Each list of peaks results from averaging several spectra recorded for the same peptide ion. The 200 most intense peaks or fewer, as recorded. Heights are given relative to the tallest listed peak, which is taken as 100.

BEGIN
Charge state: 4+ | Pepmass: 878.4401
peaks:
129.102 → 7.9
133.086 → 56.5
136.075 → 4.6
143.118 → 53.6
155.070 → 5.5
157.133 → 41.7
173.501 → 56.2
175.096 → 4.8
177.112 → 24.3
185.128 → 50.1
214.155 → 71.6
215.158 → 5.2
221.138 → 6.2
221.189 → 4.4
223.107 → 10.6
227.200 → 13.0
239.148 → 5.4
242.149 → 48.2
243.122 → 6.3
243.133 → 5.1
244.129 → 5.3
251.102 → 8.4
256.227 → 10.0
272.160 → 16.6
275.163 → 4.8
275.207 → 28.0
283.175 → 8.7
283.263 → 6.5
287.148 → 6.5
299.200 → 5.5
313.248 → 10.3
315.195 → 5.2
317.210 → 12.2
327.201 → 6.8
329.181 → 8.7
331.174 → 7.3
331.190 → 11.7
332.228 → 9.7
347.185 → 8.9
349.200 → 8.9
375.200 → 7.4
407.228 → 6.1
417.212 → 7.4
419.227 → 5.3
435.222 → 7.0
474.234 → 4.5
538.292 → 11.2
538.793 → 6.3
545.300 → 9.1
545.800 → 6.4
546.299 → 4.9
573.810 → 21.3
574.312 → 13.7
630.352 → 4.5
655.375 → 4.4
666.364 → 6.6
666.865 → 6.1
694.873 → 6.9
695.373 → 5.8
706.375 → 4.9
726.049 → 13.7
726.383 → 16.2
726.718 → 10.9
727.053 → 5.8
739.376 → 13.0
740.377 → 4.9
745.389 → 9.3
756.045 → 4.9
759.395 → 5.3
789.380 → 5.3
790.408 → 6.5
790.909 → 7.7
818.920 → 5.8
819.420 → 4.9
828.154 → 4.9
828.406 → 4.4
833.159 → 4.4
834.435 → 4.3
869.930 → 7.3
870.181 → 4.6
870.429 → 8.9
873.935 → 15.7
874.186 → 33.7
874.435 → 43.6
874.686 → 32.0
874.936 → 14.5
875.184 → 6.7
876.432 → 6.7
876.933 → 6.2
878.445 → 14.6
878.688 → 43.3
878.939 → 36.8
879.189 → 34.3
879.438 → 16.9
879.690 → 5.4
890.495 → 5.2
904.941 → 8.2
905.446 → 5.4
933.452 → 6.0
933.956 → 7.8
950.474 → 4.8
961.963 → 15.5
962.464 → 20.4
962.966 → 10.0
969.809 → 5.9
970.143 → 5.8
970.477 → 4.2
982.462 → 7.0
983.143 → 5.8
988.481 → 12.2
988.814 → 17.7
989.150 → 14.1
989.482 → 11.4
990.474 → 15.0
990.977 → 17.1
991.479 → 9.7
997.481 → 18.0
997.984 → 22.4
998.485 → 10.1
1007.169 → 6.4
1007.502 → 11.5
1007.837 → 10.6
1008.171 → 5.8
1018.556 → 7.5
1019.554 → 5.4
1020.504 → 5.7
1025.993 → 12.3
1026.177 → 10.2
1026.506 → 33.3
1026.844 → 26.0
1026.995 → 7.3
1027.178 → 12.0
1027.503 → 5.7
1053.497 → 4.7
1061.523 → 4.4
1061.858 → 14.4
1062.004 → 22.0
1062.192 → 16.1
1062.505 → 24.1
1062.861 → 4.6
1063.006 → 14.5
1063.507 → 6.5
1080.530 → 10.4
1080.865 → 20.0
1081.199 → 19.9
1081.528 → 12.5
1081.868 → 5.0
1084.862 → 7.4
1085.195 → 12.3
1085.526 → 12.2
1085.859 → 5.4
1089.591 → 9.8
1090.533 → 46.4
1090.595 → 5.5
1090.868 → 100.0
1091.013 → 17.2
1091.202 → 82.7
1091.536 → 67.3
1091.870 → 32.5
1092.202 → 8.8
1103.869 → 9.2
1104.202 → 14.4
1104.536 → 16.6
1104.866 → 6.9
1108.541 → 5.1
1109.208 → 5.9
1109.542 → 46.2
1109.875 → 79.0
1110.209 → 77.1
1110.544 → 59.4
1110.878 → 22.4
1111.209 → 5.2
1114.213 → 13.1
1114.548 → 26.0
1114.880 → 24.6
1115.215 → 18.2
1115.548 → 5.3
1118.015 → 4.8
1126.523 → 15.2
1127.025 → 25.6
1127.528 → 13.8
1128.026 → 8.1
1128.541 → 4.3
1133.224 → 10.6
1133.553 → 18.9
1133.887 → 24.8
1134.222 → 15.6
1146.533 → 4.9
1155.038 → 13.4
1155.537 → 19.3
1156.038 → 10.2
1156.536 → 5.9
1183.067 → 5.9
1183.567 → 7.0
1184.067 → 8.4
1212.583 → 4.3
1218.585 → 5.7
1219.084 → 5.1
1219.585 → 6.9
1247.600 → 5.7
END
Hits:
1. LASYLDKVQALEEANNDLENKIQDWYDKKG, confident, 99%
Mods: none | Bonds covered: 16 of 29 | Taxon: Homo sapiens
What each peak is: 136.075 -> Y immonium; 157.133 -> a_2+; 185.128 -> b_2+; 272.160 -> b_3+; 332.228 -> y_3+; 407.228 -> a_4+; 417.212 -> b_4-H2O+; 435.222 -> b_4+; 545.300 -> b_10++; 545.800 -> b_10++ 13C; 546.299 -> b_10++ 13C2; 666.364 -> b_12++; 666.865 -> b_12++ 13C; 818.920 -> y_13++; 819.420 -> y_13++ 13C; 873.935 -> precursor-H2O++++; 874.186 -> precursor-NH3++++; 874.435 -> precursor-NH3++++ 13C; 874.686 -> precursor-NH3++++ 13C2; 874.936 -> precursor-NH3++++ 13C3; 876.432 -> y_14++; 876.933 -> y_14++ 13C; 878.445 -> precursor++++; 878.688 -> precursor++++ 13C; 878.939 -> precursor++++ 13C2; 879.189 -> precursor++++ 13C3; 890.495 -> b_8+; 933.452 -> y_15++; 933.956 -> y_15++ 13C; 988.481 -> y_25+++; 988.814 -> y_25+++ 13C; 989.150 -> y_25+++ 13C2; 989.482 -> y_25+++ 13C3; 990.474 -> y_16++; 990.977 -> y_16++ 13C; 991.479 -> y_16++ 13C2; 1018.556 -> b_9+; 1019.554 -> b_9+ 13C; 1025.993 -> y_17++; 1026.177 -> y_26+++; 1026.506 -> y_26+++ 13C; 1026.844 -> y_26+++ 13C2; 1027.178 -> y_26+++ 13C3; 1080.530 -> y_27+++; 1080.865 -> y_27+++ 13C; 1081.199 -> y_27+++ 13C2; 1081.528 -> y_27+++ 13C3; 1089.591 -> b_10+; 1090.595 -> b_10+ 13C; 1109.542 -> y_28+++; 1109.875 -> y_28+++ 13C; 1110.209 -> y_28+++ 13C2; 1110.544 -> y_28+++ 13C3; 1133.224 -> y_29+++; 1133.553 -> y_29+++ 13C; 1133.887 -> y_29+++ 13C2; 1134.222 -> y_29+++ 13C3; 1155.038 -> y_19++; 1155.537 -> y_19++ 13C; 1156.038 -> y_19++ 13C2; 1156.536 -> y_19++ 13C3

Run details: The sample was obtained from Homo sapiens. Fragmentation = HCD.